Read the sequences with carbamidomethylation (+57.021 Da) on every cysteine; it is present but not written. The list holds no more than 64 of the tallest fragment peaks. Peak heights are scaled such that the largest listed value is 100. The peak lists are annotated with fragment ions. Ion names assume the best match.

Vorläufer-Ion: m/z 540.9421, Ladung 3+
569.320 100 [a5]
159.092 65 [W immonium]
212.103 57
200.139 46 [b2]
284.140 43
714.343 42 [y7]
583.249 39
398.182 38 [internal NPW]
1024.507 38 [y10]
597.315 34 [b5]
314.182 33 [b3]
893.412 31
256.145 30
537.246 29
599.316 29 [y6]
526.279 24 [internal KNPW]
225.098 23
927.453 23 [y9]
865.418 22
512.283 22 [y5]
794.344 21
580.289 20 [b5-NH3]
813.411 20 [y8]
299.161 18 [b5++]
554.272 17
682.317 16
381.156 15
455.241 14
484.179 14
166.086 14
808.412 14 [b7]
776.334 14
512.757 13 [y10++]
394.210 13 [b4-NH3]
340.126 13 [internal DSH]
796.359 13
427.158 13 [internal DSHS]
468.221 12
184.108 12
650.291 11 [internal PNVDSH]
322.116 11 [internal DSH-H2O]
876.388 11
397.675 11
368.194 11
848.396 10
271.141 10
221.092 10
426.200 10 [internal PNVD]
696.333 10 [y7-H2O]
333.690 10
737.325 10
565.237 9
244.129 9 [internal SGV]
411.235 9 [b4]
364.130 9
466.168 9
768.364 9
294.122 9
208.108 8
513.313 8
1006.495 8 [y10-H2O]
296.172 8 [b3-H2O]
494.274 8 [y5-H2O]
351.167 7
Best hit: AKNPWPNVDSHSGVL [firm]
Mods: none
Chemical formula: C72H109N21O22
Mass error: -0.7 ppm
Cleavages seen: 9 of 14
Organism: Caenorhabditis elegans

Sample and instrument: This one is from Caenorhabditis elegans. Recorded for this sample: strain: syp-4::ha(ie29); gfp::cosa-1(meIs8); genotype: HA-tagged SYP-4, GFP-tagged COSA-1; material: meiotic nuclei from germline; time: young adult (48 hours after L1); medium: peptone-enriched nematode growth medium with E. coli OP50; treatment: bait: anti-HA antibody (SYP-4::HA); extract: anti-HA immunoprecipitation, in-gel digestion. The digesting enzyme was chymotrypsin.